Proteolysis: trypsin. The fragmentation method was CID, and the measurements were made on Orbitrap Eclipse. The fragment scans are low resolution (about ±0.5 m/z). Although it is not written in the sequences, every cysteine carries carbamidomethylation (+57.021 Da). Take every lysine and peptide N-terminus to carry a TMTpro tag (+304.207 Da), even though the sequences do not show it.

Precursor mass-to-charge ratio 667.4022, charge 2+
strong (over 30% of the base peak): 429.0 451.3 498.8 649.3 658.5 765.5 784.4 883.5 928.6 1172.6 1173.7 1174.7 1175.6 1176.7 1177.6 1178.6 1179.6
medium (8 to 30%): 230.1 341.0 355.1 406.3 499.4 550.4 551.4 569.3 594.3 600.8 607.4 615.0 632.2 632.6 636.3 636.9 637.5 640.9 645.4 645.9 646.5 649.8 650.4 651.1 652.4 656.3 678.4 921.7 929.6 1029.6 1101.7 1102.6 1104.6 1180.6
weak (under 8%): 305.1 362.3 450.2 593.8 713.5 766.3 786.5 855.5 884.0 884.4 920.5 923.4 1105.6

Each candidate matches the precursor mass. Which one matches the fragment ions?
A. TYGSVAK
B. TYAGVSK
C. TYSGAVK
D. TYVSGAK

Result: C, TYSGAVK.

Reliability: confident, 99%
Peak annotations: 406.3 b1; 451.3 y1; 550.4 y2; 569.3 b2; 656.3 b3; 658.5 prec-H2O(2+); 678.4 y4; 713.5 b4; 765.5 y5; 784.4 b5; 855.5 a6; 883.5 b6; 928.6 y6; 929.6 y6 13C